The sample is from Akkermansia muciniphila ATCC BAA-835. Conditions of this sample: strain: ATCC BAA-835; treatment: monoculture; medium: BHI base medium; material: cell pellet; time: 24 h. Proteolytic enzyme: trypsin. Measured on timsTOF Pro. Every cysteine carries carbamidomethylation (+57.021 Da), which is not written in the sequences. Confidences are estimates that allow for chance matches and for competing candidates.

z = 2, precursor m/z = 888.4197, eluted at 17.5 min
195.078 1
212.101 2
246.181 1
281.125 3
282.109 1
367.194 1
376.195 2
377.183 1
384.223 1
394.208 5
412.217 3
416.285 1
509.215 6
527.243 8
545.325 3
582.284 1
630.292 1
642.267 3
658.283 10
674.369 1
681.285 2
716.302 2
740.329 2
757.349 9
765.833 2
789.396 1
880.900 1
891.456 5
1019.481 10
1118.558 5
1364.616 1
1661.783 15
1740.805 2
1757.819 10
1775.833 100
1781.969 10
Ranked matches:
- NPSLDMVETDEEAVVK (prob. 99%)
PTMs: none | Molecular formula: C74H122N18O30S | Theoretical neutral mass: 1774.8295 Da | Bond coverage: 11 of 15 | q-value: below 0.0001 | From protein: Uncharacterized protein (Amuc_1099, B2UR40) | Taxon: Akkermansia muciniphila | Precursor neutral mass: 1774.825 Da | Order not fixed by the main ion series: S3-L4, E8-T9, A13-V14, V15-K16
Peaks accounted for: [(195.078, "b(2)-NH3"), (212.101, "b(2)"), (246.181, "y(2)"), (281.125, "b(3)-H2O"), (282.109, "b(3)-NH3"), (384.223, "a(4)"), (394.208, "b(4)-H2O"), (412.217, "b(4)"), (416.285, "y(4)"), (527.243, "b(5)"), (545.325, "y(5)"), (630.292, "a(6)"), (658.283, "b(6)"), (674.369, "y(6)"), (740.329, "b(7)-NH3"), (757.349, "b(7)"), (789.396, "y(7)"), (1019.481, "y(9)"), (1118.558, "y(10)"), (1364.616, "y(12)"), (1661.783, "y(15)"), (1775.833, "prec")]